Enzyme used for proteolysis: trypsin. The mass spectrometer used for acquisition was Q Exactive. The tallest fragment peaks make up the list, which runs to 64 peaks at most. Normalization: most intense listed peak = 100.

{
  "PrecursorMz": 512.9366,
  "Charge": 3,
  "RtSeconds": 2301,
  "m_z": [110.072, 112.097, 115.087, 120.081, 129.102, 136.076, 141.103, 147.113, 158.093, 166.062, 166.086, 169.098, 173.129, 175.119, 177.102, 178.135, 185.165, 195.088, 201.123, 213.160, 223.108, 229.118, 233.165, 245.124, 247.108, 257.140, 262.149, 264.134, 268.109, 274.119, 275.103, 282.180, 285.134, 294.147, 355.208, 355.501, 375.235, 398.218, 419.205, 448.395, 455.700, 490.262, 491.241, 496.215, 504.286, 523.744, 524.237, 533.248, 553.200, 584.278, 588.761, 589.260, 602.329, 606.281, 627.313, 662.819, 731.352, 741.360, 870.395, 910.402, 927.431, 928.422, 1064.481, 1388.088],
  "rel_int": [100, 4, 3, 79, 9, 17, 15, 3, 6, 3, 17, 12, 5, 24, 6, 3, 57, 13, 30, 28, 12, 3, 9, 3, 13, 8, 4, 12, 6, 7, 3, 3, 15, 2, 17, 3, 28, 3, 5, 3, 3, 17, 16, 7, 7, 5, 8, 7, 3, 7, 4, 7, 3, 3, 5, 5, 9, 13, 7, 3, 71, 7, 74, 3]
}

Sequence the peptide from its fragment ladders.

The precursor's neutral mass is 1535.788 Da, given m/z 512.9366 and charge 3+.

y ions in order from the C-terminus, measured from water plus a proton (19.018):
y1 175.119: +156.101 = R
y2 262.149: +87.030 = S
y3 375.235: +113.086 = L/I
y4 490.262: +115.027 = D
y5 627.313: +137.051 = H
y6 741.360: +114.047 = N
y7 870.395: +129.035 = E
y8 927.431: +57.036 = G
y9 1064.481: +137.050 = H
Subtract the last y ion from the whole peptide (MH+): 472.31 = an unassigned stretch

Result: [gap 472.31]HGENHDLSR, incomplete where a mass is shown. L is written for L/I.

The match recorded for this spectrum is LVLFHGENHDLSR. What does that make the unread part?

Gap 472.31 -> LVLF (472.305)
Its calculated mass is 1535.784 Da, and the precursor gives 1535.788.

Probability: 99%
Marked peaks: 110.07 (imm. H); 120.08 (imm. F); 158.09 (y(1)-NH3); 173.13 (LS-CO internal); 175.12 (y(1)); 185.17 (a(2)); 195.09 (HG internal); 201.12 (LS internal); 213.16 (b(2)); 229.12 (DL internal); 245.12 (y(2)-NH3); 257.14 (FH-CO internal); 262.15 (y(2)); 285.13 (FH internal); 375.24 (y(3)); 398.22 (LFH internal); 455.70 (y(8)-NH3 2+); 490.26 (y(4)); 523.74 (y(9)-H2O 2+); 524.24 (y(9)-NH3 2+); 606.28 (y(10) 2+); 627.31 (y(5)); 662.82 (y(11) 2+); 741.36 (y(6)); 870.40 (y(7)); 910.40 (y(8)-NH3); 927.43 (y(8)); 1064.48 (y(9))